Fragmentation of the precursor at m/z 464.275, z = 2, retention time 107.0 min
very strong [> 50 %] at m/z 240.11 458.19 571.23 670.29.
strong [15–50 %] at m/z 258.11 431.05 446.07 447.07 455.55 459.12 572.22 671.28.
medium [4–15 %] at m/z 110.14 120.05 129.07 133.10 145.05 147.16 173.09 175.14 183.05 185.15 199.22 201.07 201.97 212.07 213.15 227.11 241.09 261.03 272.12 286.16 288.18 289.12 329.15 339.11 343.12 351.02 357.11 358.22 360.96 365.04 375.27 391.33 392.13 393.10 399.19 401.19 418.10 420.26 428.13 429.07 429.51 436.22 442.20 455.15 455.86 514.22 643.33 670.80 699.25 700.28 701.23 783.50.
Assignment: GSLVLPWR
How sure: 0.99
Runners-up: nothing close
Elemental formula: C44H70N12O10
Calculated monoisotopic mass: 926.5338 Da
Explained intensity: 54%
Bond coverage: 7 of 7
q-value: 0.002
Protein match: Netrin-3 (Ntn3, Q9R1A3)
Location: 551-558
Species: Mus musculus
Peak assignments:
| m/z | ion |
|---|---|
| 571.23 | y4 |
| 670.29 | y5 |
| 458.19 | y3 |
| 240.11 | b3-H2O |
| 572.22 | y4 M+1 |
| 258.11 | b3 |
| 459.12 | y3 M+1 |
| 329.15 | a4 |
| 455.15 | precursor-H2O++ |
| 360.96 | y2 |
| 442.20 | a5 |
| 436.22 | y7++ |
| 392.13 | y6++ |
| 175.14 | y1 |
| 357.11 | b4 |
| 286.16 | y4++ |
| 145.05 | b2 |
| 339.11 | b4-H2O |
| 783.50 | y6 |
| 343.12 | y2-H2O |

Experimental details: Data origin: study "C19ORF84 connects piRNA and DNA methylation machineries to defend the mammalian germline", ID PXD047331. Organism of origin: Mus musculus. Digestion of the proteins employed trypsin. Setup: Orbitrap Fusion Lumos, HCD. Fragments were measured at unit resolution, so match them within 0.5 m/z.